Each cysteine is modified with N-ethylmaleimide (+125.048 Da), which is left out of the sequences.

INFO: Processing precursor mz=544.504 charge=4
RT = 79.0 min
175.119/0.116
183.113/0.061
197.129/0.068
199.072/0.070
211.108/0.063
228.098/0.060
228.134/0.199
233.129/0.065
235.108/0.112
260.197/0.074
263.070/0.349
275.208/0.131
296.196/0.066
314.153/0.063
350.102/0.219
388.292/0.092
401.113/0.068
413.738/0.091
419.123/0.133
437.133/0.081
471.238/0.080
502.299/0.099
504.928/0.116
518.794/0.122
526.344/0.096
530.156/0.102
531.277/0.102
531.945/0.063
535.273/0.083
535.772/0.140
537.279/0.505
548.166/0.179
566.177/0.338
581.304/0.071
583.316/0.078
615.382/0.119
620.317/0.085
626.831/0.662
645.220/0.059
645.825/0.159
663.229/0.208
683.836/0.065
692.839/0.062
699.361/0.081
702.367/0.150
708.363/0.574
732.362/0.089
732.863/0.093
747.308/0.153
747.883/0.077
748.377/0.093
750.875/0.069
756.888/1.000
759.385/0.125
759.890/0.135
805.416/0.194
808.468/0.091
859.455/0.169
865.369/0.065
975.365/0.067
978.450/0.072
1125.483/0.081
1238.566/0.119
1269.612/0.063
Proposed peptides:
1. M(ox)DSSEPPYSEARYEEIKK (99%)
Modifications: oxidation on M1
Calculated mass: 2173.9838 Da
Bonds covered: 11 of 17
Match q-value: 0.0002
Protein match: Elongation factor 1-alpha 1 (eEF1alpha1, P08736)
Order not fixed by the main ion series: M1-D2, A11-E15
Peaks accounted for: 275.208: y2, 388.292: y3, 518.794: y8^2+, 583.316: y9^2+, 626.831: y10^2+, 708.363: y11^2+, 756.888: y12^2+, 504.928: y12^3+, 805.416: y13^2+, 537.279: y13^3+, 263.070: b2, 350.102: b3, 437.133: b4, 566.177: b5, 663.229: b6, 699.361: y11-H2O^2+, 747.883: y12-H2O^2+, 748.377: y12-NH3^2+, 199.072: b2-CH4SO, 419.123: b4-H2O, 548.166: b5-H2O, 645.220: b6-H2O

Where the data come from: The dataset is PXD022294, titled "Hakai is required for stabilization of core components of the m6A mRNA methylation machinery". The specimen is from Drosophila melanogaster. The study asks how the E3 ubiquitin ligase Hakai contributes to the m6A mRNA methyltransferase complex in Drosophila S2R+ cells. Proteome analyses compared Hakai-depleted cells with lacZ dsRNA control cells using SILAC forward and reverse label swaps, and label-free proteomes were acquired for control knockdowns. Recorded for this sample: strain: S2R+; material: cells; genotype: control knockdown (lacZ dsRNA). Enzyme used for proteolysis: trypsin. Instrument: Q Exactive Plus (fragmentation by HCD).